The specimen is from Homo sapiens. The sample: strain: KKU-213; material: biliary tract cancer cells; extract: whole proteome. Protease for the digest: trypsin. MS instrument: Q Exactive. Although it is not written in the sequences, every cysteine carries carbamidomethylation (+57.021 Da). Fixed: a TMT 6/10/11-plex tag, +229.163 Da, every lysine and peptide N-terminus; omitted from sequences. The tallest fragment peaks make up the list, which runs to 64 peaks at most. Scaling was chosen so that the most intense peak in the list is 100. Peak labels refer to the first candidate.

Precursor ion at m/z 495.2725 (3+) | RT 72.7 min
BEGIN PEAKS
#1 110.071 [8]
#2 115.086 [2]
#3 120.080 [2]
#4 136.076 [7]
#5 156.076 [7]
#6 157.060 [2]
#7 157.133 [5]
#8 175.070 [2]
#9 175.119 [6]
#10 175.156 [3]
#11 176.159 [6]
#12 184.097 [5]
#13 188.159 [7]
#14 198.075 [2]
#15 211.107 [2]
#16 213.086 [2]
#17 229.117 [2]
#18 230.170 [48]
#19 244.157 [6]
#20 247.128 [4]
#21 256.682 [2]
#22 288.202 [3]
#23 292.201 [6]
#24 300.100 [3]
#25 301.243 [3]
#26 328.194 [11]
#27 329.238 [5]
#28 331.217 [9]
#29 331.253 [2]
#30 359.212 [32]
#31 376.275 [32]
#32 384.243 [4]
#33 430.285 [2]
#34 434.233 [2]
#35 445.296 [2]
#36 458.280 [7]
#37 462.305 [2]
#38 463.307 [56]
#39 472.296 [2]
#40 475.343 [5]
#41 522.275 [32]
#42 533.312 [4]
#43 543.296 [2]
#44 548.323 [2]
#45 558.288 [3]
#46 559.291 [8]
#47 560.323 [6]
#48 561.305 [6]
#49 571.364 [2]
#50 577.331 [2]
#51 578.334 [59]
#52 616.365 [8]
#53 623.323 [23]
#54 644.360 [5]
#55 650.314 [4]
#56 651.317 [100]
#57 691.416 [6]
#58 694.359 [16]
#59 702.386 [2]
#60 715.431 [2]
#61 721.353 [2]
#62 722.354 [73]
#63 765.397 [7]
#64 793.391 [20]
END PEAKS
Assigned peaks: imm. Y at 136.076; int(LN(+0.98)) at 229.117; intact tag at 230.170; a1 at 331.217; b1 at 359.212; y1 at 376.275; y2-H2O at 445.296; y2 at 463.307; b2 at 522.275; y3-H2O at 560.323; y3-NH3 at 561.305; y3 at 578.334; a3 at 623.323; b3 at 651.317; y4 at 691.416; a4 at 694.359; b4 at 722.354; a5 at 765.397; b5 at 793.391
What it could be: {"EYEAALN(+0.98)SK": "99%"}
PTMs: deamidation on N7
Calculated mass: 1482.7972 Da
Error: -1.0 ppm
Cleavages seen: 8 of 8
Source protein: Lamin-B1 (LMNB1, P20700)
Neutral mass: 1482.796 Da